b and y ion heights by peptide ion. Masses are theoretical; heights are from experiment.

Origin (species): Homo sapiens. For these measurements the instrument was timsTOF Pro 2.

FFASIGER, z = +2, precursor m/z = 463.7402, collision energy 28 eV
295.1441 : 11% <b2>
361.1830 : 12% <y3>
453.2133 : 28% <b4>
474.2671 : 21% <y4>
561.2991 : 39% <y5>
566.2973 : 5% <b5>
632.3362 : 100% <y6>
779.4046 : 19% <y7>

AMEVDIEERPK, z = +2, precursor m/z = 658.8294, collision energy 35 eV
332.1275 : 65% <b3>
400.2667 : 16% <y3>
431.1959 : 19% <b4>
529.3093 : 43% <y4>
546.2228 : 15% <b5>
658.3519 : 49% <y5>
659.3069 : 60% <b6>
771.4359 : 52% <y6>
886.4629 : 100% <y7>
985.5313 : 43% <y8>
1114.5739 : 7% <y9>
1245.6144 : 16% <y10>

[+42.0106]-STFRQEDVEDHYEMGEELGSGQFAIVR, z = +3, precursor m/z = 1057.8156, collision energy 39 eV
274.1874 : 36% <y2>
693.7997 : 84% <b11^2+>
775.3313 : 100% <b12^2+>
839.8526 : 100% <b13^2+>
905.3729 : 58% <b14^2+>
906.3952 : 19% <b7>
961.9569 : 34% <y17^2+>
1005.4636 : 56% <b8>
1062.9261 : 95% <b17^2+>
1083.9917 : 58% <y19^2+>
1119.4683 : 31% <b18^2+>
1134.5062 : 29% <b9>
1147.9790 : 81% <b19^2+>
1191.4950 : 31% <b20^2+>
1393.0878 : 56% <b24^2+>
1449.6298 : 51% <b25^2+>
1499.1639 : 31% <b26^2+>

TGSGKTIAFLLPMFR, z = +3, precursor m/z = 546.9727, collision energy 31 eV
275.6440 : 52% <y4^2+>
322.1874 : 60% <y2>
431.2249 : 64% <b5>
453.2278 : 12% <y3>
532.2726 : 31% <b6>
550.2806 : 100% <y4>
645.3566 : 30% <b7>
663.3647 : 30% <y5>
716.3937 : 81% <b8>
769.4316 : 31% <y14^2+>
776.4487 : 28% <y6>
863.4622 : 44% <b9>
923.5172 : 34% <y7>
976.5462 : 26% <b10>
994.5543 : 47% <y8>
1208.6860 : 24% <y10>

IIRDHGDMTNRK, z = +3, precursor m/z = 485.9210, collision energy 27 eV
318.1848 : 72% <b5^2+>
346.6956 : 45% <b6^2+>
404.2090 : 65% <b7^2+>
411.2003 : 58% <y7^2+>
469.7293 : 61% <b8^2+>
498.3035 : 26% <b4>
518.3045 : 30% <y4>
615.2938 : 11% <y10^2+>
649.3450 : 9% <y5>
671.8359 : 100% <y11^2+>
807.4108 : 10% <b7>
821.3934 : 11% <y7>

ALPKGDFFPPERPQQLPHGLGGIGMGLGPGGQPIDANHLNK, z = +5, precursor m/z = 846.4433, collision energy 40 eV
374.2398 : 80% <y3>
410.2762 : 71% <b4>
462.7485 : 52% <y8^2+>
487.2607 : 39% <b9^2+>
511.2749 : 88% <y9^2+>
511.2987 : 25% <y4>
582.3246 : 67% <b6>
603.8149 : 34% <y11^2+>
625.3416 : 52% <y5>
680.8521 : 31% <y13^2+>
696.3787 : 98% <y6>
709.3628 : 12% <y14^2+>
765.9048 : 60% <y15^2+>
794.4155 : 29% <y16^2+>
811.4057 : 65% <y7>
854.9439 : 12% <b15^2+>
876.4614 : 14% <b8>
911.4860 : 100% <b16^2+>
924.4897 : 12% <y8>
1021.5425 : 91% <y9>
1028.5417 : 31% <b18^2+>
1070.5669 : 80% <b10>
1142.1053 : 50% <b21^2+>
1255.6688 : 12% <b24^2+>
1263.6440 : 12% <y12>
1360.6968 : 12% <y13>
1417.7183 : 14% <y14>

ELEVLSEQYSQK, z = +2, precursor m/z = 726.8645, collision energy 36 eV
243.1339 : 12% <b2>
275.1714 : 12% <y2>
362.2034 : 58% <y3>
372.1765 : 95% <b3>
471.2449 : 76% <b4>
525.2667 : 55% <y4>
653.3253 : 58% <y5>
671.3610 : 32% <b6>
782.3679 : 23% <y6>
869.4000 : 77% <y7>
982.4840 : 45% <y8>
1081.5524 : 100% <y9>
1210.5950 : 54% <y10>

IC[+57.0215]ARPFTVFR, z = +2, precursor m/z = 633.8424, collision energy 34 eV
274.1220 : 11% <b2>
322.1874 : 30% <y2>
345.1591 : 34% <b3>
421.2558 : 63% <y3>
501.2602 : 65% <b4>
522.3035 : 11% <y4>
669.3719 : 13% <y5>
745.3814 : 11% <b6>
766.4246 : 100% <y6>
846.4291 : 45% <b7>
945.4975 : 45% <b8>
1092.5659 : 24% <b9>

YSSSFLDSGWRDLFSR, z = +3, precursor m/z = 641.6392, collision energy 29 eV
397.2194 : 20% <y6^2+>
522.3035 : 9% <y4>
562.2858 : 50% <y9^2+>
619.7993 : 24% <y10^2+>
676.3413 : 100% <y11^2+>
749.8755 : 34% <y12^2+>
836.9075 : 24% <y14^2+>

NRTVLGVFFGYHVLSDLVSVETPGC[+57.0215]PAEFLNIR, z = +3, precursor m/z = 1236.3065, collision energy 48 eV
372.1990 : 17% <b3>
1052.5226 : 28% <y19^2+>
1053.0625 : 78% <b19^2+>
1102.5968 : 100% <b20^2+>
1109.0647 : 54% <y20^2+>
1158.5989 : 40% <y21^2+>
1266.1683 : 47% <b23^2+>
1618.8260 : 59% <y29^2+>

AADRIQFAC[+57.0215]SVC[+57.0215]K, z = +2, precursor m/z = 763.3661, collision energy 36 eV
307.1435 : 92% <y2>
414.2096 : 94% <b4>
493.2439 : 60% <y4>
653.2745 : 26% <y5>
655.3522 : 26% <b6>
724.3116 : 49% <y6>
802.4206 : 79% <b7>
1112.5227 : 21% <y9>
1219.5889 : 100% <b11>

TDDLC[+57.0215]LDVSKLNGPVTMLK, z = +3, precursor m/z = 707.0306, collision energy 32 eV
332.1089 : 37% <b3>
445.1929 : 11% <b4>
492.2850 : 8% <y4>
591.3535 : 9% <y5>
605.2236 : 43% <b5>
643.8787 : 100% <y12^2+>
701.3922 : 23% <y13^2+>
757.9342 : 8% <y14^2+>
833.3345 : 18% <b7>
837.9495 : 29% <y15^2+>
859.4706 : 16% <y8>
894.4915 : 17% <y16^2+>
952.0050 : 20% <y17^2+>
1009.5185 : 21% <y18^2+>

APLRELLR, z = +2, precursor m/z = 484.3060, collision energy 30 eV
282.1812 : 36% <b3>
288.2030 : 41% <y2>
401.2871 : 65% <y3>
438.2823 : 42% <b4>
530.3297 : 100% <y4>
567.3250 : 46% <b5>
680.4090 : 47% <b6>
686.4308 : 23% <y5>
793.4930 : 17% <b7>
799.5148 : 10% <y6>

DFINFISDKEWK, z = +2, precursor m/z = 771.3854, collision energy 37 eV
263.1026 : 23% <b2>
333.1921 : 51% <y2>
376.1867 : 44% <b3>
462.2347 : 23% <y3>
490.2296 : 100% <b4>
590.3297 : 29% <y4>
637.2980 : 100% <b5>
705.3566 : 12% <y5>
750.3821 : 58% <b6>
792.3887 : 47% <y6>
905.4727 : 47% <y7>
1052.5411 : 37% <y8>
1080.5360 : 37% <b9>
1166.5841 : 77% <y9>
1209.5786 : 41% <b10>
1279.6681 : 11% <y10>